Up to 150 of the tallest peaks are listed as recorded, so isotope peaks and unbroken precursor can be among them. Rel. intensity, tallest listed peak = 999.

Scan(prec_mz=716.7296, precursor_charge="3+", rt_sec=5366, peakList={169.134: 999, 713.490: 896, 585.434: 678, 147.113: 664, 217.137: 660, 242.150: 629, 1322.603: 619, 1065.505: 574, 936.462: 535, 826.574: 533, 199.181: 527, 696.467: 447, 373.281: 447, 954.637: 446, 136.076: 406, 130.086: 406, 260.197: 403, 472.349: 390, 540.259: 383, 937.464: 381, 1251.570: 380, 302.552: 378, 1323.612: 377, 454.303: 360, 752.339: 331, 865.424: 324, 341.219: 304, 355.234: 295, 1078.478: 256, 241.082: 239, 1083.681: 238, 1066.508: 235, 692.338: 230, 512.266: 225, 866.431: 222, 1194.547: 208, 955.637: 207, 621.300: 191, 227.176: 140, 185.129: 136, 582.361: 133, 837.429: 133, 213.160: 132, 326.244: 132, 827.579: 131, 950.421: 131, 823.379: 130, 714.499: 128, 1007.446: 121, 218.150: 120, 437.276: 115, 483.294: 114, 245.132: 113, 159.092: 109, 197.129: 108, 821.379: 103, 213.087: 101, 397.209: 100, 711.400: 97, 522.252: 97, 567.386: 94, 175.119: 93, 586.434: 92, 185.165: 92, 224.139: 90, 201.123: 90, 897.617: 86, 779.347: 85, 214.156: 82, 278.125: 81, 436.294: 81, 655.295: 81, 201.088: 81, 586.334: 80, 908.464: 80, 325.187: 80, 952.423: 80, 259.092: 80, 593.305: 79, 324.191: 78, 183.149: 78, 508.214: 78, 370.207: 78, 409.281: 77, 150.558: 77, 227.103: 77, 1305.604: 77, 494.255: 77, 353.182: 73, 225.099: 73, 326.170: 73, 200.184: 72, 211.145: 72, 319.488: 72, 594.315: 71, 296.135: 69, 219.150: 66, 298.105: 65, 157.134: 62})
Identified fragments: y(1)+ 147.113; y(2)+ 260.197; y(3)+ 373.281; y(4)+ 472.349; y(5)+ 585.434; y(6)+ 713.490; y(7)+ 826.574; y(8)+ 897.617; y(9)+ 954.637; y(10)+ 1083.681; b(2)+ 245.132; b(5)+ 540.259; b(7)+ 752.339; b(8)+ 865.424; b(9)+ 936.462; b(10)+ 1065.505; b(11)+ 1194.547; b(12)+ 1251.570; b(13)+ 1322.603; y(1)-NH3+ 130.086; y(6)-NH3+ 696.467; b(5)-H2O+ 522.252; a(2)+ 217.137; a(5)+ 512.266; a(8)+ 837.429; a(9)+ 908.464; int LA-CO 157.134; int LA 185.129; int IV-CO 185.165; int II-CO 199.181; int AE 201.088; int PD 213.087; int IV 213.160; int IQ-CO 214.156; int SH 225.099; int II 227.176; int EE-H2O 241.082; int IQ 242.150; int EE 259.092; int ASH-H2O 278.125; int ASH 296.135; int PDL 326.170; int IVI 326.244; int QIV 341.219; int IQI 355.234; int GAIQ 370.207; int PDLA 397.209; int IQIV 454.303; int PDLAEE 655.295; int II-CO isotope 200.184; y(5)+ isotope 586.434; y(6)+ isotope 714.499; y(7)+ isotope 827.579; b(8)+ isotope 866.431; b(9)+ isotope 937.464; y(9)+ isotope 955.637; b(10)+ isotope 1066.508; b(13)+ isotope 1323.612
Leading candidate: LMASHPDLAEEGAIQIVIIK [near certain]
Modified residues: none
Theoretical neutral mass: 2147.1660 Da
Precursor mass error: +0.4 ppm
Protein: Porphobilinogen deaminase, chloroplastic (KK1_025388, A0A151SCZ0)
Residues: 70-89
Residues the ladder does not order: L1-M2, A3-H5, P6-D7

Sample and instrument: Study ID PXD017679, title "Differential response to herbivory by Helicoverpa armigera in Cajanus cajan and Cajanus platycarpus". Source species: Cajanus cajan. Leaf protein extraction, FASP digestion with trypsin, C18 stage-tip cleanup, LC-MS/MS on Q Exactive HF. Experimental condition: material: leaf. Digestion was done with trypsin. The mass spectrometer used for acquisition was Q Exactive HF.